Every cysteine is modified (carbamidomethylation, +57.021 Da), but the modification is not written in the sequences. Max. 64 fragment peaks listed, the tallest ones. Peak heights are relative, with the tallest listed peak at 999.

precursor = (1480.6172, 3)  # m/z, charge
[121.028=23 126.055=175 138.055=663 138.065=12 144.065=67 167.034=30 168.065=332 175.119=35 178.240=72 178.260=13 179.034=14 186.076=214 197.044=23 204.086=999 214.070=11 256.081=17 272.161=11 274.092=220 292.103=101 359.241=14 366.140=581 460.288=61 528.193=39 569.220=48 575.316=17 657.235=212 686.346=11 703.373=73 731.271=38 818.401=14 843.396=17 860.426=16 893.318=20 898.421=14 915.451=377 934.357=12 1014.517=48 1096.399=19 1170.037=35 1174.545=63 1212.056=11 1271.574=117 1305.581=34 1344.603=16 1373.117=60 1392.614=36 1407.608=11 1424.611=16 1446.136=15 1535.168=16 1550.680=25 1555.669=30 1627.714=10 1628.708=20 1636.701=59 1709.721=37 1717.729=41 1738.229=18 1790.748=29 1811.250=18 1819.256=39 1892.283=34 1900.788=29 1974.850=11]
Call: GLTFQQN[Glycan:HexNAc5Hex4Fuc1NeuAc1]ASSMCVPDQDTAIR
ID confidence: 90%
Precursor error: +0.0 ppm | Explained intensity: 84% | Neutral mass: 4438.830 Da | Order taken from the database: G1-T3, F4-N7, A19-I20
Fragment assignments:
[121.028=23 [unassigned] 126.055=175 [unassigned] 138.055=663 [oxonium HexNAc fragment] 138.065=12 [unassigned] 144.065=67 [oxonium HexNAc fragment] 167.034=30 [unassigned] 168.065=332 [oxonium HexNAc-2H2O] 175.119=35 [y1+] 178.240=72 [unassigned] 178.260=13 [unassigned] 179.034=14 [unassigned] 186.076=214 [oxonium HexNAc-H2O] 197.044=23 [unassigned] 204.086=999 [oxonium HexNAc] 214.070=11 [unassigned] 256.081=17 [unassigned] 272.161=11 [b3+] 274.092=220 [oxonium NeuAc-H2O] 292.103=101 [oxonium NeuAc] 359.241=14 [y3+] 366.140=581 [oxonium HexHexNAc] 460.288=61 [y4+] 528.193=39 [oxonium Hex2HexNAc] 569.220=48 [unassigned] 575.316=17 [y5+] 657.235=212 [oxonium HexHexNAcNeuAc] 686.346=11 [y6-NH3+] 703.373=73 [y6+] 731.271=38 [unassigned] 818.401=14 [y7+] 843.396=17 [b8-NH3+] 860.426=16 [b8+] 893.318=20 [unassigned] 898.421=14 [y8-NH3+] 915.451=377 [y8+] 934.357=12 [unassigned] 1014.517=48 [y9+] 1096.399=19 [unassigned] 1170.037=35 [Y0++] 1174.545=63 [y10+] 1212.056=11 [unassigned] 1271.574=117 [Y1++] 1305.581=34 [y11+] 1344.603=16 [Y1+Fuc++] 1373.117=60 [Y2++] 1392.614=36 [y12+] 1407.608=11 [b13-NH3+] 1424.611=16 [b13+] 1446.136=15 [Y2+Fuc++] 1535.168=16 [Y4++] 1550.680=25 [y14+] 1555.669=30 [unassigned] 1627.714=10 [unassigned] 1628.708=20 [unassigned] 1636.701=59 [b15+] 1709.721=37 [unassigned] 1717.729=41 [unassigned] 1738.229=18 [unassigned] 1790.748=29 [unassigned] 1811.250=18 [unassigned] 1819.256=39 [unassigned] 1892.283=34 [unassigned] 1900.788=29 [unassigned] 1974.850=11 [unassigned]]

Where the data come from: Sample from Homo sapiens. Proteins were cut into peptides with trypsin. The instrument in this experiment was Orbitrap Fusion Lumos; ions were fragmented by HCD.